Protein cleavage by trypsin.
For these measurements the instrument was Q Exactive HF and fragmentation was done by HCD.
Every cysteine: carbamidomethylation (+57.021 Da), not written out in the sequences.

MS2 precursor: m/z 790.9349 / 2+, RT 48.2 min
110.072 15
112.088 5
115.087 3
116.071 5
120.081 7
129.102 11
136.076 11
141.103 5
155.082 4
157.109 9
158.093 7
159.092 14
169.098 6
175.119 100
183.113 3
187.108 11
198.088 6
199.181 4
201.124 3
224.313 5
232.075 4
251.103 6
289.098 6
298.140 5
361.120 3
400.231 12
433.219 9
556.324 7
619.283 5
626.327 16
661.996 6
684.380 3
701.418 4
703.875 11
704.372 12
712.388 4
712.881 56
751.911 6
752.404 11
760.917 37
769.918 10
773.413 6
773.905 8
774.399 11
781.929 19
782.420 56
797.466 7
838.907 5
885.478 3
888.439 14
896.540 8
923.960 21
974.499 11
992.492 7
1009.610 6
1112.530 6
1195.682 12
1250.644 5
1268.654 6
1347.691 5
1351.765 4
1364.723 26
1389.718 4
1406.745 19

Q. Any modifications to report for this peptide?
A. Modifications to report: none.

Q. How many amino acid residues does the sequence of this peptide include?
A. Length: 12 residues.

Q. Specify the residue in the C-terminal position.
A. Arginine (R).

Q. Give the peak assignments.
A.
y1 +R	175.119
y11^2	712.881
b3 +RFE	433.219
b5 +GE	619.283
b8 +LLE	974.499
b10 +YL	1250.644
b11 +R	1406.745
b11^2	703.875
y1-H2O	157.109
y1-NH3	158.093
y11-NH3^2	704.372
b11-NH3	1389.718
precursor-H2O^2	781.929
precursor-NH3^2	782.420
imm(R-NH3)	112.088
imm(F)	120.081
imm(Y)	136.076

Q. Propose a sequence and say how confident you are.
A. RFEGELLEYLRR
Posterior probability: 99%

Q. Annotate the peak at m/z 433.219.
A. m/z 433.219 is b3: the first 3 residues (RFE), charge 1+.

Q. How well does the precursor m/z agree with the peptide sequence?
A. m/z calculated: 790.9308. Resulting error: +5.2 ppm.